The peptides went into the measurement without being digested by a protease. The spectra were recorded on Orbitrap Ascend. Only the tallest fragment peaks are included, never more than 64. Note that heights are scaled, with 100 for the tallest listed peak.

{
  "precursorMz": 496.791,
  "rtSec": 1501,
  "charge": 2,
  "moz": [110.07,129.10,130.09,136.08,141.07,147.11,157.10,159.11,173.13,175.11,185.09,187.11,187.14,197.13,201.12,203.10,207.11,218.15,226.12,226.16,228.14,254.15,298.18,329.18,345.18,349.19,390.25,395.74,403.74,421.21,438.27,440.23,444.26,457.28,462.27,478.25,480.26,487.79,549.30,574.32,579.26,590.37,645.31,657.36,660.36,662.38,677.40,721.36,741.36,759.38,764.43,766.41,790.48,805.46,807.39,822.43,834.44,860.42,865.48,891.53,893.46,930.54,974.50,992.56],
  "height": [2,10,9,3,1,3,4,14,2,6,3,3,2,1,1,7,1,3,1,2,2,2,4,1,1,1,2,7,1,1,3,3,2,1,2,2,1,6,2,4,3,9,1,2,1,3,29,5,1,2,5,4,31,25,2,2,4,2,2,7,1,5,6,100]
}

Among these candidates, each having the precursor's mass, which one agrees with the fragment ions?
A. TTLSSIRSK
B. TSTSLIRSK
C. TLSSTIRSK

A. b and y ions that find a matching peak: 8 for A, 3 for B and 3 for C.

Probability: 0.99
Assignments:
mz,ion
147.11,y1
390.25,y3
590.37,y5
677.40,y6
790.48,y7
395.74,y7^2
891.53,y8
203.10,b2
129.10,y1-H2O
130.09,y1-NH3
660.36,y6-NH3
185.09,b2-H2O
298.18,b3-H2O
175.11,a2
487.79,prec-H2O^2
444.26,SSIR internal